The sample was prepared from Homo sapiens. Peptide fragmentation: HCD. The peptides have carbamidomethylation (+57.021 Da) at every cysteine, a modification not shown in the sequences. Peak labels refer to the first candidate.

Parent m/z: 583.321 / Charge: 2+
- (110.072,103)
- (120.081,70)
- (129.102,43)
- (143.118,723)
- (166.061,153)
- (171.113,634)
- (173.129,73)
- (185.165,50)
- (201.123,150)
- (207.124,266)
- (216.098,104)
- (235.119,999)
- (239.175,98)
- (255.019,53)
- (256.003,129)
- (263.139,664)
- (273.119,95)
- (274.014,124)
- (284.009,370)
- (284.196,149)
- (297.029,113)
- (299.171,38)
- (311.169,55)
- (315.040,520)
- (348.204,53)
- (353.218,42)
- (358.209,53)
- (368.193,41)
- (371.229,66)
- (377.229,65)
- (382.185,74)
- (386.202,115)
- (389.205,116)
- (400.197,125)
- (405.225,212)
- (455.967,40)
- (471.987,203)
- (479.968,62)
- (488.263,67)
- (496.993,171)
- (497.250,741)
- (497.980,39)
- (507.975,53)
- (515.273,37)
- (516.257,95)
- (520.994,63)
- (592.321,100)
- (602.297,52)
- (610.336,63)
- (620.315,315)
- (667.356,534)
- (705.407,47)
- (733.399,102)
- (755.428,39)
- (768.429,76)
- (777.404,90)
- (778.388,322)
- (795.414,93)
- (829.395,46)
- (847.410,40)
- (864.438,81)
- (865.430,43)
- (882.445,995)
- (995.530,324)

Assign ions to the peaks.
- imm(H), 110.07
- imm(F), 120.08
- a2, 143.12
- b2, 171.11
- IS-CO internal, 173.13
- IS internal, 201.12
- PH-CO internal, 207.12
- SQ internal, 216.10
- PH internal, 235.12
- y2, 263.14
- SQG internal, 273.12
- b3, 284.20
- QGL internal, 299.17
- LPH internal, 348.20
- b4-H2O, 353.22
- b4, 371.23
- y3-H2O, 382.19
- ISQG internal, 386.20
- y3, 400.20
- GLPH internal, 405.23
- y4, 497.25
- y5, 610.34
- y6, 667.36
- y7-NH3, 778.39
- y7, 795.41
- y8-H2O, 864.44
- y8, 882.45
- y9, 995.53

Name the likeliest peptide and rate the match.
1. AVISQGLPHPF - near certain

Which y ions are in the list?
y2, y3, y4, y5, y6, y7, y8 and y9.

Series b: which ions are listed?
b2, b3 and b4.

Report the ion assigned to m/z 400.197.
Peak m/z 400.197 -> y3: the last 3 residues (HPF), charge 1+.